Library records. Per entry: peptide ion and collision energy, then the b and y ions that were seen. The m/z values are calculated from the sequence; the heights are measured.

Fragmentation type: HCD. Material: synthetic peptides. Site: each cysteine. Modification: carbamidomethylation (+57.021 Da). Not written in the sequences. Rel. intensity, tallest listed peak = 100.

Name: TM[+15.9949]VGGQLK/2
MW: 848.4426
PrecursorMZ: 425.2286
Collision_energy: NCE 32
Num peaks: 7
147.113 42 y1
249.090 51 b2
260.197 24 y2
445.277 11 y4
502.298 70 y5
601.367 100 y6
748.402 5 y7

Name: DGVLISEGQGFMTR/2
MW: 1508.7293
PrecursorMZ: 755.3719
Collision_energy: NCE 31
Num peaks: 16
173.056 3 b2
175.119 8 y1
272.124 90 b3
276.167 4 y2
385.208 30 b4
407.207 5 y3
498.292 2 b5
554.276 2 y4
611.297 11 y5
714.367 2 b7
739.356 5 y6
796.377 33 y7
925.420 19 y8
1012.452 100 y9
1125.536 37 y10
1238.620 14 y11

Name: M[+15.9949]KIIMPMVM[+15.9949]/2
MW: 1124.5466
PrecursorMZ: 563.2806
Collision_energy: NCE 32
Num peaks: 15
166.053 100 y1
265.122 46 y2
276.138 10 b2
317.177 1 b5^2+
365.703 8 b6^2+
389.222 16 b3
396.162 4 y3
493.215 33 y4
502.306 12 b4
624.255 7 y5
633.346 25 b5
730.399 5 b6
850.424 1 y7
861.440 27 b7
960.508 11 b8

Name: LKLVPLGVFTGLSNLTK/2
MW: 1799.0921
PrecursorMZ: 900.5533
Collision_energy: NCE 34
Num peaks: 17
147.113 9 y1
242.186 44 b2
248.160 6 y2
355.270 33 b3
454.339 27 b4
475.287 4 y4
562.320 13 y5
673.888 6 y13^2+
732.425 13 y7
833.473 12 y8
980.541 19 y9
1079.609 5 y10
1136.631 19 y11
1249.715 6 y12
1346.768 100 y13
1445.836 8 y14
1558.920 6 y15

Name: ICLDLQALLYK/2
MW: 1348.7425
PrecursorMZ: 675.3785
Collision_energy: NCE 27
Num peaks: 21
147.113 7 y1
274.122 96 b2
310.176 17 y2
387.206 10 b3
423.260 15 y3
502.233 12 b4
536.344 8 y4
538.821 1 y9^2+
607.381 15 y5
615.317 2 b5
618.836 35 y10^2+
735.440 19 y6
743.376 2 b6
814.413 6 b7
848.524 19 y7
927.497 5 b8
963.551 58 y8
1040.581 2 b9
1076.635 100 y9
1203.644 1 b10
1236.666 21 y10